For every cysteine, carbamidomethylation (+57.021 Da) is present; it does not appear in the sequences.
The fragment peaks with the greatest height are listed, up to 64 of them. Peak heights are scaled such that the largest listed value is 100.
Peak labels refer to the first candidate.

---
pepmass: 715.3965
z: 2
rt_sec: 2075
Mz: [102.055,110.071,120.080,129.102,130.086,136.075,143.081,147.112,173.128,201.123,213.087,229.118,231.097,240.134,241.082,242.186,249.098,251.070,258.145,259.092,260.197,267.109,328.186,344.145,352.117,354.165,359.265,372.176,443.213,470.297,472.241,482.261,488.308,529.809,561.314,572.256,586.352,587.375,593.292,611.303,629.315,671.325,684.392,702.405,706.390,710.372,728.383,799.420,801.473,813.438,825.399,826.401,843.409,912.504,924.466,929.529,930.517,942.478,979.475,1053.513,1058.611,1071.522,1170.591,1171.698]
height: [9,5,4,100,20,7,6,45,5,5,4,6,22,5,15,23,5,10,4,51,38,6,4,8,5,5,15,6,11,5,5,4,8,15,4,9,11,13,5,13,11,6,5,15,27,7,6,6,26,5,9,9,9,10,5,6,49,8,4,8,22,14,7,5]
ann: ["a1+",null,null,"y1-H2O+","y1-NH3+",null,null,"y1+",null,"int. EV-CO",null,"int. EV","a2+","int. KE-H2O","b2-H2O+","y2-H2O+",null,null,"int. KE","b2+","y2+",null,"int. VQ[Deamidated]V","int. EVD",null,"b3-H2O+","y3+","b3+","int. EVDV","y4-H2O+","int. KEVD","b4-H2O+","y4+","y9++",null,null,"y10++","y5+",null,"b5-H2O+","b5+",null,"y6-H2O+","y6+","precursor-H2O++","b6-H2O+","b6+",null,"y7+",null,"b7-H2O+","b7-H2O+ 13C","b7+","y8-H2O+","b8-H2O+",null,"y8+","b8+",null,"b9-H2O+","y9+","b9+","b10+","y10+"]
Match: EELKEVDVQ[Deamidated]VLK
Conf.: probable, 90%
Mods: deamidation on Q9
Formula: C63H108N14O23
Calculated monoisotopic mass: 1428.7712 Da
Measured neutral mass: 1428.778 Da
Order not fixed by the main ion series: none

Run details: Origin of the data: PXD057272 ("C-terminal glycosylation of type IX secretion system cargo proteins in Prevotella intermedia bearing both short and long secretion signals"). Sample source (organism): Prevotella intermedia ATCC 25611 = DSM 20706. Experimental condition: strain: ATCC 25611; medium: brain-heart infusion and tryptic soy broth with hemin, vitamin K and cysteine; time: 24 h growth. For digestion, trypsin was used. Measured on Orbitrap Fusion Lumos.